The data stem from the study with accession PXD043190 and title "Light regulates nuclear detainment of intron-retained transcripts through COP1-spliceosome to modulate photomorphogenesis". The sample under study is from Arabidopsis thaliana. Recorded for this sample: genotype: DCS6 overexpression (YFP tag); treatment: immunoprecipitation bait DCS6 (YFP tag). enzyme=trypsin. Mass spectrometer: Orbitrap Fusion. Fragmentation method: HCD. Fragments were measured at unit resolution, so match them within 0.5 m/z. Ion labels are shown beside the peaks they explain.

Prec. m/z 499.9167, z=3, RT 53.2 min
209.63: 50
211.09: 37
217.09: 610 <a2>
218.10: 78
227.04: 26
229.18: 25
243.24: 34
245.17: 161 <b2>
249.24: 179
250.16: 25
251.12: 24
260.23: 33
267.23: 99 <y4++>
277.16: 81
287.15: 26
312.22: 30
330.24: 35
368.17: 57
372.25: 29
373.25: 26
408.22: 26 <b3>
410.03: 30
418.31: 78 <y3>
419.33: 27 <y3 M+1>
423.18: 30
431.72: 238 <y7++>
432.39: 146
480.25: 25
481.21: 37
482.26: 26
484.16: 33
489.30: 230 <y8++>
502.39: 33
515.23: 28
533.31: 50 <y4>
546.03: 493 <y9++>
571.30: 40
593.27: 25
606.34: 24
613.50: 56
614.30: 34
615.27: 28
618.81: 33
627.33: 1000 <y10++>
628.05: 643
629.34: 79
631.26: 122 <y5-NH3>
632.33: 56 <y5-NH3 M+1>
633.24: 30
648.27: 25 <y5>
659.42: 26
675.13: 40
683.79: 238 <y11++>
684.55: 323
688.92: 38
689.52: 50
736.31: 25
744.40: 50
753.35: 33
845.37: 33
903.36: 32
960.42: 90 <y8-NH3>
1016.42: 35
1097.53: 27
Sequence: MLYLDTLDDSRR, probability 0.99
Formula: C63H104N18O22S
Theoretical neutral mass: 1496.7293 Da
Bonds covered: 8 of 11
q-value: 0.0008
Precursor neutral mass: 1496.728 Da
Cleavage: one end was not made by the enzyme